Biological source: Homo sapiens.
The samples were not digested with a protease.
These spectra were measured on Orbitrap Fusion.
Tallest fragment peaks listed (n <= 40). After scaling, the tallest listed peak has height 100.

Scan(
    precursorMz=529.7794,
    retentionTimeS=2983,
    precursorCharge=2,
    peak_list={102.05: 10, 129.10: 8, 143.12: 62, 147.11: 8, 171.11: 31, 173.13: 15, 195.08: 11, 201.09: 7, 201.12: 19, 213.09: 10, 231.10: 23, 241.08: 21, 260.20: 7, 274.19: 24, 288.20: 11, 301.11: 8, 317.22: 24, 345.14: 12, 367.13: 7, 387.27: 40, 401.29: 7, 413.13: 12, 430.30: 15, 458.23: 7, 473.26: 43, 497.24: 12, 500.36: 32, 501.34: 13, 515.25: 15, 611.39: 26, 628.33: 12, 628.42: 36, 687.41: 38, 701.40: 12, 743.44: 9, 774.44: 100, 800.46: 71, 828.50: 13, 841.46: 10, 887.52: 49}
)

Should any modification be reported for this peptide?
The answer is no.

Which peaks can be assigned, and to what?
102.05 [a1], 231.10 [a2], 241.08 [b2-H2O], 274.19 [y2], 301.11 [internal-GDQ], 387.27 [y3], 413.13 [b4-H2O], 500.36 [y4], 611.39 [y5-NH3], 628.42 [y5], 743.44 [y6], 800.46 [y7]

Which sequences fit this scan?
EEGDQILRV
Estimated probability: 99%
Competing matches: none in contention
Looks chimeric with: AVISGEALGIK/2 at m/z 529.32, with 147.11 [y1], 171.11 [b2], 260.20 [y2], 317.22 [y3], 430.30 [y4], 501.34 [y5], 628.33 [b7], 687.41 [y7], 774.44 [y8], 887.52 [y9]